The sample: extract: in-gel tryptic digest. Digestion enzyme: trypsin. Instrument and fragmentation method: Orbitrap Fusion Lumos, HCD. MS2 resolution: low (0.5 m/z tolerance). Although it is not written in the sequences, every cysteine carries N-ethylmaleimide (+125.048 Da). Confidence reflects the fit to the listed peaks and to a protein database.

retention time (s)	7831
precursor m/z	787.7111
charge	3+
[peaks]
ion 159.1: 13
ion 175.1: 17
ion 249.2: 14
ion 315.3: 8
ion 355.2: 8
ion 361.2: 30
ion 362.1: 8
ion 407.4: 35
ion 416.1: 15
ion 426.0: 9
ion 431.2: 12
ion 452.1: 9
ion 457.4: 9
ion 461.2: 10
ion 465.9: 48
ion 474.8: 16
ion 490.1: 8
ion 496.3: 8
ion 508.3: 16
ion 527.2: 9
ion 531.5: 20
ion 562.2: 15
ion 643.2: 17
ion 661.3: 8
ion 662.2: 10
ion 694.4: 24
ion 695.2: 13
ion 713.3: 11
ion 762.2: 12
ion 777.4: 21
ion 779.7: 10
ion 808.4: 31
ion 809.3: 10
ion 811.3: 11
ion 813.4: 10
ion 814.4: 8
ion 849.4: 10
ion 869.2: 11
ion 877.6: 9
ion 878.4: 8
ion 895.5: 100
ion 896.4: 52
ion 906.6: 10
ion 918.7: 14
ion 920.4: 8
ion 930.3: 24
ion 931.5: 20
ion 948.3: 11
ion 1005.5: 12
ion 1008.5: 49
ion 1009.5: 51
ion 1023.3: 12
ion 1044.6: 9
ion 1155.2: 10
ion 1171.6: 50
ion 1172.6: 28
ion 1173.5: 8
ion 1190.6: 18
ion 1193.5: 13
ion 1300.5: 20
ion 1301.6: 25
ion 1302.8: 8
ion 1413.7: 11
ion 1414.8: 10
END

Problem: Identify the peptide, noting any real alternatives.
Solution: M[Oxidation]NQATVTSVLEYLSNWFGER, 99%

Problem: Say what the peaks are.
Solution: {"y7": 895.5, "y7 iso1": 896.4, "y9": 1171.6, "y8": 1008.5, "y6": 808.4, "y3": 361.2, "y5": 694.4, "b14++": 777.4, "y10": 1300.5, "b10++": 531.5, "b11": 1190.6, "y1": 175.1, "y4": 508.3, "b5": 562.2, "b16-H2O++": 918.7, "y5 iso1": 695.2, "imm(W)": 159.1, "b7": 762.2, "y11": 1413.7, "b9": 948.3, "b8": 849.4, "y11 iso1": 1414.8, "b4": 461.2, "y6 iso1": 809.3, "y3 iso1": 362.1, "b6": 661.3}

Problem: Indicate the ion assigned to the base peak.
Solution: The annotation at m/z 895.5 is y7, which stands for the last 7 residues (SNWFGER), charge 1+.

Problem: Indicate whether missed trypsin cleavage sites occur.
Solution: Zero.